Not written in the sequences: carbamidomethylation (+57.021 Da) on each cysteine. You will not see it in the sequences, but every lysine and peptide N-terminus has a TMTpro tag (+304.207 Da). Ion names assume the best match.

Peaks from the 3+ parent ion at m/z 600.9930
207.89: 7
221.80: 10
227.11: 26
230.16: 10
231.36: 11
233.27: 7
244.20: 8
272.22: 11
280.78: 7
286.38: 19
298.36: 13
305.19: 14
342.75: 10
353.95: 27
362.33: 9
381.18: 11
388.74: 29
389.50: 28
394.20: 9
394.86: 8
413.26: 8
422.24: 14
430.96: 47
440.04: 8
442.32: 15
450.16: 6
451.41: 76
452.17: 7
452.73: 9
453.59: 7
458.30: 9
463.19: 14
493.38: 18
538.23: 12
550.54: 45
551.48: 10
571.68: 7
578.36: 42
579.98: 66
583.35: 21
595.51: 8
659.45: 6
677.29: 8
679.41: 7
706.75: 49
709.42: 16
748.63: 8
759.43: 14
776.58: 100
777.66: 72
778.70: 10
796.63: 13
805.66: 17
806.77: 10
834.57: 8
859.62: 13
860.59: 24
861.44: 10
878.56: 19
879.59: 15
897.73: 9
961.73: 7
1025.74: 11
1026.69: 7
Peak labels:
y(1)	451.41
y(2)	550.54
y(3)	679.41
y(4)	776.58
b(1)	362.33
b(2)	463.19
b(3)	578.36
b(4)	706.75
b(6)	878.56
b(6)^2	440.04
b(7)	1025.74
b(6)-H2O^2	430.96
y(2) M+1	551.48
b(7) M+1	1026.69
Assignment: GTDQATM[+15.9949]PEVK [very high]
Chemical formula: C64[13C]14H131N15[15N]4O26S
Precursor error: -0.7 ppm
Matched intensity: 38%
Bond coverage: 9 of 10
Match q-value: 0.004
Protein: Multivesicular body subunit 12B (Mvb12b, Q6KAU4)
Residues: 24-34

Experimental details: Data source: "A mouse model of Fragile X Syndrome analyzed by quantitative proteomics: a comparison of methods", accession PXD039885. Organism: Mus musculus. For digestion, trypsin was used. Instrument: Orbitrap Eclipse, HCD. MS2 resolution: low (0.5 m/z tolerance).